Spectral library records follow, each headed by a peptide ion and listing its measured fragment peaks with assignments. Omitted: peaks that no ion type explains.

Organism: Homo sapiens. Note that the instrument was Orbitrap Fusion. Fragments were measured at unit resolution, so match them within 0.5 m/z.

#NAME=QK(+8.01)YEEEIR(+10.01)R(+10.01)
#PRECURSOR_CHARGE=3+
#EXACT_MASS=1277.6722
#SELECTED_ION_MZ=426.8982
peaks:
136.1 = 698 = imm Y; 167.1 = 90 = y(1)-H2O; 185.1 = 511 = y(1); 232.5 = 434 = y(3)²⁺; 247.1 = 234 = b(2)-H2O; 265.1 = 188 = b(2); 288.2 = 90 = y(4)-H2O²⁺; 297.3 = 180 = y(4)²⁺; 361.7 = 288 = y(5)²⁺; 417.3 = 184 = y(6)-H2O²⁺
421.1 = 483 = parent-H2O³⁺; 446.3 = 98 = y(3)-H2O; 507.9 = 1000 = y(7)²⁺; 704.4 = 139 = y(5)-H2O
//
Match probability: 0.99

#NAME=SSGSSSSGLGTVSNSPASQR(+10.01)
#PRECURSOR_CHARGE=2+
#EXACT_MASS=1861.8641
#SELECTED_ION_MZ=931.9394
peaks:
185.1 = 159 = y(1); 400.1 = 211 = y(3); 568.3 = 327 = y(5); 637.4 = 188 = b(8) or y(6)-H2O; 655.3 = 170 = y(6); 769.3 = 183 = y(7); 856.4 = 745 = y(8); 857.4 = 363 = y(8) iso1; 955.5 = 350 = y(9); 956.5 = 205 = y(9) iso1
1056.4 = 312 = y(10); 1057.4 = 161 = y(10) iso1; 1113.5 = 1000 = y(11); 1114.5 = 493 = y(11) iso1; 1226.6 = 195 = y(12); 1227.5 = 147 = y(12) iso1; 1283.5 = 220 = y(13); 1370.7 = 301 = y(14); 1371.6 = 202 = y(14) iso1
//
Match probability: 0.99

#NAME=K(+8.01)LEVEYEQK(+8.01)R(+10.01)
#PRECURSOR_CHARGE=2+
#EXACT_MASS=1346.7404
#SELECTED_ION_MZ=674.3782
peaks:
185.1 = 376 = y(1); 232.2 = 114 = b(2)-H2O; 361.2 = 157 = b(3)-H2O; 379.3 = 137 = b(3); 449.3 = 130 = y(3); 450.2 = 300 = b(7)²⁺ or a(4); 540.9 = 163 = y(8)-H2O²⁺; 550.0 = 111 = y(8)²⁺; 578.4 = 117 = y(4); 665.6 = 196 = parent-H2O²⁺
741.5 = 281 = y(5); 870.5 = 526 = y(6); 871.4 = 256 = y(6) iso1; 969.5 = 625 = y(7); 970.5 = 202 = y(7) iso1; 1080.5 = 139 = y(8)-H2O; 1098.6 = 1000 = y(8); 1099.5 = 416 = y(8) iso1; 1211.6 = 573 = y(9); 1212.6 = 317 = y(9) iso1
//
Match probability: 0.99

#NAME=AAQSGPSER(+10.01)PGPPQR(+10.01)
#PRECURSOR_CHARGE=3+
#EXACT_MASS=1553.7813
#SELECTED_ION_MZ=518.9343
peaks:
143.0 = 139 = b(2); 167.0 = 64 = y(1)-H2O; 185.1 = 134 = y(1); 341.1 = 61 = b(4)-NH3; 381.0 = 143 = y(10)³⁺; 414.2 = 123 = y(7)²⁺; 415.0 = 188 = b(5); 522.4 = 178 = y(9)²⁺; 570.9 = 299 = y(10)²⁺; 590.4 = 73 = y(11)-H2O²⁺
599.5 = 478 = y(11)²⁺; 633.9 = 106 = y(12)-H2O²⁺; 642.9 = 1000 = y(12)²⁺; 661.4 = 211 = y(6); 662.4 = 57 = y(6) iso1; 706.7 = 227 = y(13)²⁺; 742.5 = 91 = y(14)²⁺
//
Match probability: 0.99